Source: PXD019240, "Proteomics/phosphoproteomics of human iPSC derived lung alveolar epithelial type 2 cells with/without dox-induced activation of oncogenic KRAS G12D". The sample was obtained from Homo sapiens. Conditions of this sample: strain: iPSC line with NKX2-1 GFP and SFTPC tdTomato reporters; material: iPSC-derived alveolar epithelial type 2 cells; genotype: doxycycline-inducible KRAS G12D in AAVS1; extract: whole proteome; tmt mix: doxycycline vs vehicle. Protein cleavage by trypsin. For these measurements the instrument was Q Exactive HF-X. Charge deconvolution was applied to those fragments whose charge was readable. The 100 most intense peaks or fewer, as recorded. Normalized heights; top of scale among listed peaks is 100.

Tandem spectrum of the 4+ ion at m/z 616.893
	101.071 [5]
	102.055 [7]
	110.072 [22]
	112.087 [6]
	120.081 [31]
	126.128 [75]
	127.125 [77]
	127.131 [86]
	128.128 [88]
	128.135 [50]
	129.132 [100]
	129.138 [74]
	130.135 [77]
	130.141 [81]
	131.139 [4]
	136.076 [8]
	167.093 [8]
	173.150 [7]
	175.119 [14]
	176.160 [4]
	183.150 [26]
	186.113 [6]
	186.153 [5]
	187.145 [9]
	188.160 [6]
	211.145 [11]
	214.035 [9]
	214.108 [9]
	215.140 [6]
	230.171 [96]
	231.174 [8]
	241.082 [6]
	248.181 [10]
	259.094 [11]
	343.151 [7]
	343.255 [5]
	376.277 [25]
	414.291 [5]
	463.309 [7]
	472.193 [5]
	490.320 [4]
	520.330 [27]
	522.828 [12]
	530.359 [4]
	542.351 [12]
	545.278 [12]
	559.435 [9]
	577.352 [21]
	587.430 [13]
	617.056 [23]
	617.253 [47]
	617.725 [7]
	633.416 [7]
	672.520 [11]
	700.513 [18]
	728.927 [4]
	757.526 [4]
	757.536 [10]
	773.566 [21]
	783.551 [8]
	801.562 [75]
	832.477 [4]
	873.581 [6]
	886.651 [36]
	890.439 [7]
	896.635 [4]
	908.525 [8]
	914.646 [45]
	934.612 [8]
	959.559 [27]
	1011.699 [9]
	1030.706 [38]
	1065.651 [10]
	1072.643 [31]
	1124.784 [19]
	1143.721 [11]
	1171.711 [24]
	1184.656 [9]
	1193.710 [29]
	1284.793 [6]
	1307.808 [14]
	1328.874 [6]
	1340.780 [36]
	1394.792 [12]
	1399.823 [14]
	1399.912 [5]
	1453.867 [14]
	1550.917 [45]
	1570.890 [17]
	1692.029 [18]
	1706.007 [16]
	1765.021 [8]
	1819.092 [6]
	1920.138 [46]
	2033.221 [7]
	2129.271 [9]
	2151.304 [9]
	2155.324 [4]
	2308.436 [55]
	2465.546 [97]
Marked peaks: F immonium at 120.08, reporter ion at 126.13, reporter ion at 127.13, reporter ion at 127.13, reporter ion at 128.13, reporter ion at 128.14, reporter ion at 129.13, reporter ion at 129.14, reporter ion at 130.14, reporter ion at 130.14, reporter ion at 131.14, intact tag at 230.17, intact tag iso1 at 231.17, y(1) at 376.28, y(2) at 463.31, y(3) at 520.33, a(1) at 559.44, y(4) at 577.35, b(1) at 587.43, a(2) at 672.52, b(2) at 700.51, a(3) at 773.57, b(3)-H2O at 783.55, b(3) at 801.56, a(4) at 886.65, b(4)-H2O at 896.64, b(4) at 914.65, y(5) at 934.61, b(5) at 1011.70, y(6) at 1065.65, b(6) at 1124.78, y(8) at 1193.71, b(8) at 1328.87, y(9) at 1340.78, b(9) at 1399.91, y(10) at 1453.87, y(11) at 1550.92
Rank 1: [TMT6plex]-K[TMT6plex]LTLPLFGAMK[TMT6plex]GGSK[TMT6plex]
Certainty: firm, 99%
Mods: a TMT 6/10/11-plex tag on the N-terminus, a TMT 6/10/11-plex tag on K1, a TMT 6/10/11-plex tag on K11 and a TMT 6/10/11-plex tag on K15
Formula: C103[13C]16H202N22[15N]4O26S
Intensity explained: 61%
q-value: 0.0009
Protein's organism: Homo sapiens
Precursor neutral mass: 2463.543 Da
Residues whose order the peaks leave open: none